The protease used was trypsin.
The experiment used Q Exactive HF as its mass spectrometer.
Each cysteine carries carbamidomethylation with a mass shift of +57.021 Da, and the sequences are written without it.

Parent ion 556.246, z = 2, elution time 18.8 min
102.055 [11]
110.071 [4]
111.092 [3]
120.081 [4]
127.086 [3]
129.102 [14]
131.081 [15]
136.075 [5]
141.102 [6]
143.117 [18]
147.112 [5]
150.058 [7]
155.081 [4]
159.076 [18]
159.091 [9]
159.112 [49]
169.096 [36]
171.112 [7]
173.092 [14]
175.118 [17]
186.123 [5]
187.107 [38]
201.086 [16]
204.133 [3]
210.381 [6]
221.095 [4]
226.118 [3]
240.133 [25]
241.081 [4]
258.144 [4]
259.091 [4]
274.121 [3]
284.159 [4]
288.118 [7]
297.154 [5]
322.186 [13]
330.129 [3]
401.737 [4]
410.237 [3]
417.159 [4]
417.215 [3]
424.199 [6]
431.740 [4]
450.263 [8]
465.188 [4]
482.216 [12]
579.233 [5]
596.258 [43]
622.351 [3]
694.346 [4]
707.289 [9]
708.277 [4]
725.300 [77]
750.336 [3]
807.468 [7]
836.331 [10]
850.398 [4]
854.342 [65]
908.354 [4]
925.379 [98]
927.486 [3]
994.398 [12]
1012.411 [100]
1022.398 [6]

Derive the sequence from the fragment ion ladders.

From precursor m/z 556.246 and charge 2+, the neutral mass comes to 1110.477 Da.

y ladder, read from the C-terminal end, beginning with water plus a proton (19.018):
y1 175.118: +156.100 = R
y2 322.186: +147.068 = F
y3 482.216: +160.030 = C(+57.02)
y4 596.258: +114.042 = N
y5 725.300: +129.042 = E
y6 854.342: +129.042 = E
y7 925.379: +71.037 = A
y8 1012.411: +87.032 = S
Intact peptide (MH+) less the final y ion: 99.07 = V

b series, N-terminal residue first, counted from a proton (1.007):
b2 187.107: +186.100 = perhaps S + V (order unknown)
b3 258.144: +71.037 = A

The matched peptide reads VSAEENCFR and has a calculated mass of 1110.476 Da.

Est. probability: 99%
Annotated peaks: y8 (1012.411), y7 (925.379), y5 (725.300), y6 (854.342), a2 (159.112), y4 (596.258), b2 (187.107), b2-H2O (169.096), b3-H2O (240.133), SA internal (159.076), y1 (175.118), AE internal (201.086), SA-CO internal (131.081), AE-CO internal (173.092), y2 (322.186), y3 (482.216), y8-H2O (994.398), immonium E (102.055), y6-H2O (836.331), y5-H2O (707.289), SAE internal (288.118), y4-NH3 (579.233), y7-NH3 (908.354), y5-NH3 (708.277), EE internal (259.091), immonium F (120.081), SAEE internal (417.159), b3 (258.144), EE-H2O internal (241.081), y3-NH3 (465.188), AEE internal (330.129)